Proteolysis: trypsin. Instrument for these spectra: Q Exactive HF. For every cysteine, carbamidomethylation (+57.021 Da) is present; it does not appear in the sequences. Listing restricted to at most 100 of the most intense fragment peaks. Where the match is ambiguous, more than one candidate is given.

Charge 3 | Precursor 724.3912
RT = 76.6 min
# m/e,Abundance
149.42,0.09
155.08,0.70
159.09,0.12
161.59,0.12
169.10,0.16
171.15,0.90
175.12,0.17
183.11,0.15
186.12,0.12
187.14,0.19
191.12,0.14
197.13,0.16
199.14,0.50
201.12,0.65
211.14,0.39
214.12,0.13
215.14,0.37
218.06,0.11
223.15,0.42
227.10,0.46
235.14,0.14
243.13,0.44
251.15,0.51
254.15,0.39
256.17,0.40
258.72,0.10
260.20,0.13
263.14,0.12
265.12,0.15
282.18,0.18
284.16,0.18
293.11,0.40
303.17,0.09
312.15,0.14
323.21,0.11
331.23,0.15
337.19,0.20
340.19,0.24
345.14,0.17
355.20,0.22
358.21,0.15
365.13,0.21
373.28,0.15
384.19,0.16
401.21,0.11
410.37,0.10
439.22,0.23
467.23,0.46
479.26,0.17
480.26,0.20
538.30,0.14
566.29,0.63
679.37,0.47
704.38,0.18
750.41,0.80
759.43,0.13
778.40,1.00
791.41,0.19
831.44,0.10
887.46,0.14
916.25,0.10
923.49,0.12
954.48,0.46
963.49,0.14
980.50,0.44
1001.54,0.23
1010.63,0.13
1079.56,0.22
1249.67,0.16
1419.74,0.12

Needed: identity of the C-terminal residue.
Lysine (K).

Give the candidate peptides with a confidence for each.
VTHEVIAPATVVYSSEDLLK
Reliability: confident

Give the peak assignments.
{"183.11": "b2-H2O", "187.14": "y3++", "201.12": "b2", "260.20": "y2", "282.18": "int. IAP", "340.19": "b6++", "373.28": "y3", "467.23": "b4", "479.26": "int. HEVI", "538.30": "a5", "566.29": "b5", "679.37": "b6", "704.38": "y6", "750.41": "b7", "791.41": "y7", "954.48": "y8", "1001.54": "b10-H2O"}

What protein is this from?
tRNA (uracil-O(2)-)-methyltransferase (TRM44, Q02648), residues 398 to 417.